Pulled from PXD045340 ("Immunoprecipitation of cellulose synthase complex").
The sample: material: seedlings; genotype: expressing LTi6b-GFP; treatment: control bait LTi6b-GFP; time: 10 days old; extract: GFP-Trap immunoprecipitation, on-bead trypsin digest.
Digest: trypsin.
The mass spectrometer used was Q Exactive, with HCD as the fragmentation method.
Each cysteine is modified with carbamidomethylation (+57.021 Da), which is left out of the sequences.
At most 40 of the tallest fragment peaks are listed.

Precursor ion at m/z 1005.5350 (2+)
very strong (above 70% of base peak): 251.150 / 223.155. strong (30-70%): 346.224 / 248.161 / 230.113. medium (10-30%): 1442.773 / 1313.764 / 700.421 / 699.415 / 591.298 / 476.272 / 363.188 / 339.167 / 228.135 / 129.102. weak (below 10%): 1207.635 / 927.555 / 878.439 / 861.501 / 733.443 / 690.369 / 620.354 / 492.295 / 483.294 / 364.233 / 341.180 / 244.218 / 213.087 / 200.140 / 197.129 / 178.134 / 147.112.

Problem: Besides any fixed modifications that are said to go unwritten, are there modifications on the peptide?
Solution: None to report.

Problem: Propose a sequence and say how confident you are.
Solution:
1. HILQQLQTMNIVDLDTK (prob. 99%)

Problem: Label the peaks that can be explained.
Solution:
147.112 y1
248.161 y2
363.188 y3
476.272 y4
591.298 y5
690.369 y6
251.150 b2
364.233 b3
492.295 b4
620.354 b5
733.443 b6
861.501 b7
1207.635 b10
129.102 y1-H2O
346.224 b3-H2O
223.155 a2
200.140 internal NI-CO
228.135 internal NI
230.113 internal QT
483.294 internal ILQQ

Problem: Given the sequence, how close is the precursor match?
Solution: Calculation gives m/z 1005.5381, hence an error of -3.0 ppm.

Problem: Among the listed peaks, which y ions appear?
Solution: y1, y2, y3, y4, y5 and y6.

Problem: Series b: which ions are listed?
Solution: b2, b3, b4, b5, b6, b7 and b10.